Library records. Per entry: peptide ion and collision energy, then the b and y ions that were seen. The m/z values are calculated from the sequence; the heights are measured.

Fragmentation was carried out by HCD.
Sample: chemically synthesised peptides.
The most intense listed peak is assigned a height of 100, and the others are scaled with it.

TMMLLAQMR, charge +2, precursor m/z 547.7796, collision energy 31
175.12	9	y1
233.10	57	b2
306.16	5	y2
309.67	1	y5^2
364.14	23	b3
434.22	10	y3
477.22	5	b4
505.26	46	y4
590.30	1	b5
618.34	75	y5
862.46	100	y7
993.50	3	y8

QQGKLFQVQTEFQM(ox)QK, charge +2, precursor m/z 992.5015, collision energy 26
275.17	23	y2
422.21	67	y3
550.27	24	y4
697.33	41	y5
702.39	31	b6
864.44	80	y14^2
927.42	36	y7
928.47	85	y15^2
1055.48	100	y8
1154.55	90	y9
1282.61	31	y10
1429.68	83	y11

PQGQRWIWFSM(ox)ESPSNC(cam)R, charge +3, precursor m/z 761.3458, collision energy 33
175.12	41	y1
226.12	29	b2
284.15	6	b5^2
317.14	13	y5^2
335.15	5	y2
360.66	6	y6^2
377.19	18	b6^2
433.74	11	b7^2
449.19	9	y3
526.77	18	b8^2
536.22	12	y4
567.30	19	b5
600.31	11	b9^2
633.28	100	y5
643.83	7	b10^2
720.31	58	y6
753.38	26	b6
849.35	44	y7
866.46	46	b7
996.39	8	y8
1028.96	15	y16^2
1052.54	30	b8
1083.42	15	y9
1092.99	9	y17^2
1230.49	7	y10
1286.64	4	b10

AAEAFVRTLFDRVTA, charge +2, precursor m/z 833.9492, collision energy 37
143.08	48	b2
191.10	22	y2
272.12	59	b3
343.16	37	b4
411.23	1	y7^2
446.27	77	y4
490.23	14	b5
539.80	4	y9^2
553.80	5	b10^2
561.30	9	y5
589.34	6	y10^2
662.87	14	y11^2
689.37	44	b12^2
698.39	57	y12^2
708.37	13	y6
738.90	5	b13^2
745.40	12	b7
762.91	3	y13^2
789.43	10	b14^2
798.43	100	y14^2
821.45	13	y7
846.45	6	b8
922.50	29	y8
959.53	9	b9
1078.60	6	y9
1106.60	7	b10
1221.63	47	b11

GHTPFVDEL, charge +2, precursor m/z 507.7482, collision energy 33
132.10	66	y1
195.09	38	b2
261.14	5	y2
270.63	1	b5^2
296.14	100	b3
376.17	3	y3
377.68	1	b7^2
393.19	2	b4
540.26	44	b5
622.31	11	y5
639.32	15	b6
754.35	27	b7
883.39	13	b8

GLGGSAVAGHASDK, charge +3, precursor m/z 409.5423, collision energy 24
147.11	5	y1
171.11	25	b2
228.13	4	b3
262.14	2	y2
307.65	1	y6^2
343.17	4	y7^2
349.17	4	y3
372.19	9	b5
392.70	11	y8^2
404.21	4	b10^2
420.21	5	y4
428.22	12	y9^2
443.22	4	b6
471.74	12	y10^2
500.25	13	y11^2
528.76	100	y12^2
557.27	5	y5
614.29	24	y6
685.33	50	y7
784.39	21	y8
855.43	5	y9

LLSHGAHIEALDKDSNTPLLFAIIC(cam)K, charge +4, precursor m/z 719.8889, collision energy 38
147.11	16	y1
227.18	25	b2
307.14	100	y2
314.21	2	b3
320.18	1	b9^3
358.70	16	b7^2
415.24	6	b8^2
420.23	47	y3
451.27	2	b4
479.76	17	b9^2
508.29	4	b5
515.28	11	b10^2
529.94	2	b15^3
533.31	22	y4
571.82	3	b11^2
579.32	16	b6
601.64	2	b17^3
604.35	25	y5
629.33	10	b12^2
633.99	2	b18^3
640.35	1	y17^3
693.38	4	b13^2
716.38	32	b7
750.89	5	b14^2
751.42	30	y6
794.41	3	b15^2
829.47	9	b8
851.43	4	b16^2
864.50	17	y7
901.96	4	b17^2
958.51	9	b9
977.59	4	y8
1007.02	3	b19^2
1029.55	7	b10
1074.64	10	y9
1142.63	6	b11
1257.66	6	b12

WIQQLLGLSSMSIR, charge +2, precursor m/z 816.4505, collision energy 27
175.12	4	y1
288.20	2	y2
300.17	18	b2
375.24	5	y3
428.23	19	b3
506.28	3	y4
556.29	15	b4
593.31	10	y5
666.87	6	y12^2
669.37	20	b5
680.34	35	y6
782.46	8	b6
793.42	14	y7
839.48	5	b7
850.45	100	y8
952.56	5	b8
963.53	82	y9
1076.61	37	y10
1204.67	32	y11
1332.73	30	y12
1445.81	3	y13

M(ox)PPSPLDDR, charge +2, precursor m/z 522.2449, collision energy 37
175.12	35	y1
245.10	6	b2
290.15	72	y2
308.16	15	y5^2
342.15	2	b3
351.67	2	y6^2
400.20	7	y7^2
405.17	6	y3
429.18	2	b4
448.73	19	y8^2
518.26	6	y4
615.31	50	y5
702.34	31	y6
799.39	100	y7
896.45	15	y8

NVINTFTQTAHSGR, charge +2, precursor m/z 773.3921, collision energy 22
175.12	17	y1
214.12	46	b2
232.14	8	y2
319.17	21	y3
327.20	28	b3
441.25	18	b4
456.23	22	y4
527.27	9	y5
542.29	10	b5
610.29	25	y11^2
628.32	20	y6
657.83	8	b12^2
666.84	100	y12^2
716.37	10	y13^2
756.37	32	y7
857.42	38	y8
1004.49	28	y9
1105.54	24	y10
1219.58	47	y11
1227.61	15	b11
1332.67	21	y12

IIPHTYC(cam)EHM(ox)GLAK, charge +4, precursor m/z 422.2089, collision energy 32
147.11	100	y1
218.15	46	y2
227.18	24	b2
388.26	27	y4
433.53	27	b10^3
481.22	45	y8^2
487.22	18	y12^3
535.29	21	y5
613.27	32	y10^2
672.35	17	y6
681.80	17	y11^2
961.42	18	y8

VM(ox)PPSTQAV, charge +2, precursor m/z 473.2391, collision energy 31
118.09	100	y1
189.12	77	y2
247.11	34	b2
344.16	7	b3
441.22	17	b4
528.25	28	b5
629.30	39	b6
699.37	38	y7
757.35	35	b7
828.39	9	b8

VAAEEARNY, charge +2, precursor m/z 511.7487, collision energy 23
171.11	62	b2
182.08	5	y1
242.15	18	b3
296.12	5	y2
326.66	1	y5^2
364.19	1	b7^2
371.19	12	b4
391.18	2	y6^2
421.21	8	b8^2
426.70	26	y7^2
452.23	8	y3
462.21	9	y8^2
500.24	7	b5
523.26	22	y4
571.27	2	b6
652.30	35	y5
727.37	7	b7
781.35	32	y6
841.42	6	b8
852.38	100	y7
923.42	28	y8

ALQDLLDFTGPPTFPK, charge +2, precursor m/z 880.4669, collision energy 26
185.13	20	b2
244.17	29	y2
428.21	36	b4
541.30	15	b5
654.38	13	b6
686.39	48	y6
743.41	56	y7
769.41	10	b7
788.41	20	y14^2
844.46	30	y8
991.52	45	y9
1106.55	100	y10
1219.64	63	y11
1332.72	15	y12
1447.75	23	y13